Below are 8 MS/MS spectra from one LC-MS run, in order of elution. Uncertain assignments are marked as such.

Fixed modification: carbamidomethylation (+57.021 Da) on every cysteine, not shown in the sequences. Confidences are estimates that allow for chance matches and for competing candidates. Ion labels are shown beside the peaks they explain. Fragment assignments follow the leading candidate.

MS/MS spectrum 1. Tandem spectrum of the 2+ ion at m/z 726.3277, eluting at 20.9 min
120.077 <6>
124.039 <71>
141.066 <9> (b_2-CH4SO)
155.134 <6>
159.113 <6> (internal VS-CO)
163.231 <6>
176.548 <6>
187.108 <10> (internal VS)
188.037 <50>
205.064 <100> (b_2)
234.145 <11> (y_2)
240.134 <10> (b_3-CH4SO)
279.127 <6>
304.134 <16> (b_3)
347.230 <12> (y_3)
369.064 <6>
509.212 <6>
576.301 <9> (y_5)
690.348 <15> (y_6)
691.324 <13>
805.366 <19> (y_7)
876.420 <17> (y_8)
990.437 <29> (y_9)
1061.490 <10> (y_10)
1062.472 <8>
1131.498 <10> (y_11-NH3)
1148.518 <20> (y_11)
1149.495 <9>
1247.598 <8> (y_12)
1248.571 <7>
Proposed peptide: GM[Oxidation]VSANAN[Deamidated]NNDLSK
How sure: low, 50%
Not ruled out: GM[Oxidation]VSANANN[Deamidated]NDLSK, low, 40%

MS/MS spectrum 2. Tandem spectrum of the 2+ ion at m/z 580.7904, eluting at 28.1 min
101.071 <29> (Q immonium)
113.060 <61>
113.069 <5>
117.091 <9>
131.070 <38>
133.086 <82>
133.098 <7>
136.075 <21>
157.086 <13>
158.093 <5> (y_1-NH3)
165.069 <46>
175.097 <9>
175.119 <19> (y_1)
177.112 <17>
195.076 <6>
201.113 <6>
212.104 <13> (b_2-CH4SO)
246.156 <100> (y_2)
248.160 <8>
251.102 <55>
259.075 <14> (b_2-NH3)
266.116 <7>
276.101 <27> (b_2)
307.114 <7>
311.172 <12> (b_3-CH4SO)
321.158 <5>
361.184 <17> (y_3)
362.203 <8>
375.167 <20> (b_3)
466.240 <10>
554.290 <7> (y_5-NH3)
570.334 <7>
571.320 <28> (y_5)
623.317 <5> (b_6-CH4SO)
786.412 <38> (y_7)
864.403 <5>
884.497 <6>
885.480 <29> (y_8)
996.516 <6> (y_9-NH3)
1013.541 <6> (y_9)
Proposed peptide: M[Oxidation]QVSQPLN[Deamidated]AR
How sure: high, 99%
Residues the ladder does not order: S4-Q5, P6-L7

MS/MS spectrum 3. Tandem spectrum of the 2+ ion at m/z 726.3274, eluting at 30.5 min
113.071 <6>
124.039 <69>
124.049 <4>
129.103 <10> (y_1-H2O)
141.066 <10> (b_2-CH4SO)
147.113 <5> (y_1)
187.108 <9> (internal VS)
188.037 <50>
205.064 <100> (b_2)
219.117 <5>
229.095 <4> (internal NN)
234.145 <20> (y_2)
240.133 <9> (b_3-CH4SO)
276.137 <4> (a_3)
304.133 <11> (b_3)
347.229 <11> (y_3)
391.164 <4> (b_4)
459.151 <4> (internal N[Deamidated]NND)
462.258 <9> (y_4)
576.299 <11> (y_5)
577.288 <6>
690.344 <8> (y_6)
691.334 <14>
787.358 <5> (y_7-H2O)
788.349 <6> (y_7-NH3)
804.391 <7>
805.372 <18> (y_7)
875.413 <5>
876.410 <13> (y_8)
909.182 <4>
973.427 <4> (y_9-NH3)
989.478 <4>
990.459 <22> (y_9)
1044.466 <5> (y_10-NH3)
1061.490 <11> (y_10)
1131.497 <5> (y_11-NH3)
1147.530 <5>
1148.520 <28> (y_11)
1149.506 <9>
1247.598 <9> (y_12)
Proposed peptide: GM[Oxidation]VSANAN[Deamidated]NNDLSK
How sure: low, 40%
Not ruled out: GM[Oxidation]VSANANN[Deamidated]NDLSK, very low, 30%; GM[Oxidation]VSANANNN[Deamidated]DLSK, very low, 25%

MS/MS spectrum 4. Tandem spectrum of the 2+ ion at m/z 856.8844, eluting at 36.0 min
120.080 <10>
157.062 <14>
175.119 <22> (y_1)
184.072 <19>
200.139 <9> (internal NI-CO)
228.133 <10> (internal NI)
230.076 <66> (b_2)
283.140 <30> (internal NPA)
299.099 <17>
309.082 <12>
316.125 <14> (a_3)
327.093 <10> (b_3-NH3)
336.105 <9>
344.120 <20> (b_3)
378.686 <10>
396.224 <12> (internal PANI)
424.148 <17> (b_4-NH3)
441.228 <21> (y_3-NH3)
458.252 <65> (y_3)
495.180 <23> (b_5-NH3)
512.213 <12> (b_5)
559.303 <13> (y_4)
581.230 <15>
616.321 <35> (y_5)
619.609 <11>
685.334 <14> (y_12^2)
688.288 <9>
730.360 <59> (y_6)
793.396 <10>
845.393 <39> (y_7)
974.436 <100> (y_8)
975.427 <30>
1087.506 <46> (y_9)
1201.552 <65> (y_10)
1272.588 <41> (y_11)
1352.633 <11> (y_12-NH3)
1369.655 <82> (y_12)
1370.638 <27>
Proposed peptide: NN[Deamidated]NPANIEDNGTPWR
How sure: medium, 80%
Not ruled out: N[Deamidated]NNPANIEDNGTPWR, very low, 20%

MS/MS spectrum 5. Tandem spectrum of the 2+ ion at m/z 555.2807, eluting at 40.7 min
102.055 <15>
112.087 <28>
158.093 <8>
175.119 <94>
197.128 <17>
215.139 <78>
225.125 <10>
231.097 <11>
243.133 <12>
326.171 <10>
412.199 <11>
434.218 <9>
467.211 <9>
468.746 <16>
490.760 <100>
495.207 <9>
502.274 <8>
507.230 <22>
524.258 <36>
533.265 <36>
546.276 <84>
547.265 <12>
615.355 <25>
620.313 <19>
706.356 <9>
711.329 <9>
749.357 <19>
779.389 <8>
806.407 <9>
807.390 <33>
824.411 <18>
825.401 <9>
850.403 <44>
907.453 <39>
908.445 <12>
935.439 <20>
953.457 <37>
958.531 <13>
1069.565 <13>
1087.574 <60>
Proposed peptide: no confident match

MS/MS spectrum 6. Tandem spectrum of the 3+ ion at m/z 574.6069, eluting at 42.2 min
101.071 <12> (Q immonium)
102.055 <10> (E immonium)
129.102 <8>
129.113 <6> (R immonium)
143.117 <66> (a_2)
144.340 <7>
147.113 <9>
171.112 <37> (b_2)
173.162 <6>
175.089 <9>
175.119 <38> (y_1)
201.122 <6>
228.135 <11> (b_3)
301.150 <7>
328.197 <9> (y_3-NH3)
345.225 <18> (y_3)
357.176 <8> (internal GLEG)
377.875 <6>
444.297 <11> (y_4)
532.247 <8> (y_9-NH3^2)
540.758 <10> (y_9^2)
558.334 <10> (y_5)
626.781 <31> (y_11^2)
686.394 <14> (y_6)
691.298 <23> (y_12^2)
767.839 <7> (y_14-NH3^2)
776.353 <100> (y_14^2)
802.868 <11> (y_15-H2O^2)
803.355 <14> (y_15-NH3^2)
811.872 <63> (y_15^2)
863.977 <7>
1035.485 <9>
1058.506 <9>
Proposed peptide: VAGLEGDNEEQNVGIR + a sodium ion in place of a proton (+21.982 Da) (site open)
How sure: fairly high, 90%

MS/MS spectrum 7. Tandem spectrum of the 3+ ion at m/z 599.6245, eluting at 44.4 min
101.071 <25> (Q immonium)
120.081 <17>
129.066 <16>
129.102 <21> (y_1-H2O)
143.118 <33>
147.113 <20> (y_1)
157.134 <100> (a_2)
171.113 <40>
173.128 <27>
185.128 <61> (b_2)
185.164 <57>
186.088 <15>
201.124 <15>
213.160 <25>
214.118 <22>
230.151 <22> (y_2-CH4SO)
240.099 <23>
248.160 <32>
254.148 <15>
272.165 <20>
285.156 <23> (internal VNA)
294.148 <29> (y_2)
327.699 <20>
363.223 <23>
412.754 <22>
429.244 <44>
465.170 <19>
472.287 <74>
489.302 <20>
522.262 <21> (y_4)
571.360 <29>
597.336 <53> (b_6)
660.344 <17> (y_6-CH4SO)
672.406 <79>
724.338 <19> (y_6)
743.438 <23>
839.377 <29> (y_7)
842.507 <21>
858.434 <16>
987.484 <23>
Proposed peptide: ALVNAQSATTDAMDIM[Oxidation]K via the M+1 peak
How sure: fairly high, 90%
Residues the ladder does not order: A1-L2, V3-Q6, S7-T10, A12-M13, D14-I15

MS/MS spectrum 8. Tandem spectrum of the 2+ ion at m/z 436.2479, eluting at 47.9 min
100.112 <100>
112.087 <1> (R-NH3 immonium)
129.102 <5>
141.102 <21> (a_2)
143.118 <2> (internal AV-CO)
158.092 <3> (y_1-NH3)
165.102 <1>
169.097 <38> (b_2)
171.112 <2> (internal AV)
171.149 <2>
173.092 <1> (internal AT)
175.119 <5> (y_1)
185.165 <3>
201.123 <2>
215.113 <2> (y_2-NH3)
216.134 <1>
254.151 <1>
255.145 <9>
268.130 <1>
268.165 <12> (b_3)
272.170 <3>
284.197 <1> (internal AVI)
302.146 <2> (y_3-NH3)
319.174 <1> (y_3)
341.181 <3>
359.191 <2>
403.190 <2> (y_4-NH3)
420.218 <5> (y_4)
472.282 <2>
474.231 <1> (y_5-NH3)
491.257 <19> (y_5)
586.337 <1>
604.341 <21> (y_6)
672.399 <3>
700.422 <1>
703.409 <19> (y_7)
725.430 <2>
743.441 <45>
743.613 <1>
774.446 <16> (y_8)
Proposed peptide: PAVIATSGR
How sure: fairly high, 90%
Residues the ladder does not order: S7-G8

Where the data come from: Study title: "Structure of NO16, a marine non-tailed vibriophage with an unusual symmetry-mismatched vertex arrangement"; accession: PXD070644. Species listed for the study: Vibrio anguillarum and Elsinorevirus NO16. The sample: strain: NO16; material: purified virions; extract: S-Trap trypsin digestion; genome: MH730557. Proteins were proteolysed with trypsin. Instrument used: Orbitrap Exploris 240. Fragmentation used: HCD.